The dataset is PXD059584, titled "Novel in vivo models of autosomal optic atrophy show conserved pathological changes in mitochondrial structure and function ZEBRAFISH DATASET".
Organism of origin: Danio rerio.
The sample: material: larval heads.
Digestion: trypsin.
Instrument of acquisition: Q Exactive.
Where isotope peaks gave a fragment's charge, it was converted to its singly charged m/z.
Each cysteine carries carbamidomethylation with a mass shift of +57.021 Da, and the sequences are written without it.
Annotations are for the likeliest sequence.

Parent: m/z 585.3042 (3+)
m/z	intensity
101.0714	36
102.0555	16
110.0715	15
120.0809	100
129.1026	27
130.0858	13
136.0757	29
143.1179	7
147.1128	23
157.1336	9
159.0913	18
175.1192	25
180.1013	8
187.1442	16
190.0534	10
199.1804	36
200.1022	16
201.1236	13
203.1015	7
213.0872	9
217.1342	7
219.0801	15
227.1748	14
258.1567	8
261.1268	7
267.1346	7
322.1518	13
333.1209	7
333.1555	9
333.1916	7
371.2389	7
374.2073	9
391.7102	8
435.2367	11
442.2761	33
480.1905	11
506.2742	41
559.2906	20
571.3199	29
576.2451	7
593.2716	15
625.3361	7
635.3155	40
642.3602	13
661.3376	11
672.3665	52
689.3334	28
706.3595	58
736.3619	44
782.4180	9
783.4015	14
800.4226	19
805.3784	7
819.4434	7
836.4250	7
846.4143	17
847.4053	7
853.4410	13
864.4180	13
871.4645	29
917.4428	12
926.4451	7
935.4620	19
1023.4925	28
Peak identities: 175.1192 = y1 +R, 322.1518 = y2 +M(ox), 435.2367 = y3 +L, 506.2742 = y4 +A, 635.3155 = y5 +E, 736.3619 = y6 +T, 864.4180 = y7 +Q, 935.4620 = y8 +A, 227.1748 = b2 +IL, 374.2073 = b3 +M(ox), 559.2906 = b5 +AN, 706.3595 = b6 +F, 819.4434 = b7 +L, 258.1567 = y2-CH4SO, 371.2389 = y3-CH4SO, 442.2761 = y4-CH4SO, 571.3199 = y5-CH4SO, 672.3665 = y6-CH4SO, 800.4226 = y7-CH4SO, 846.4143 = y7-H2O, 847.4053 = y7-NH3, 871.4645 = y8-CH4SO, 917.4428 = y8-H2O, 642.3602 = b6-CH4SO, 689.3334 = b6-NH3, 199.1804 = a2, 200.1022 = int AQ, 219.0801 = int M(ox)A, 261.1268 = int LM(ox), 333.1209 = int M(ox)AN, 333.1555 = int ANF, 480.1905 = int M(ox)ANF, 101.0714 = imm. Q, 102.0555 = imm. E, 120.0809 = imm. F
Possible identities:
#1 ILM(ox)ANFLAQTEALM(ox)R (prob. 0.99)
Chemical formula: C76H128N20O23S2
Calculated mass: 1752.8903 Da
Bonds covered: 12 of 14
Protein's organism: Danio rerio
Stretches of unproven order: A4-N5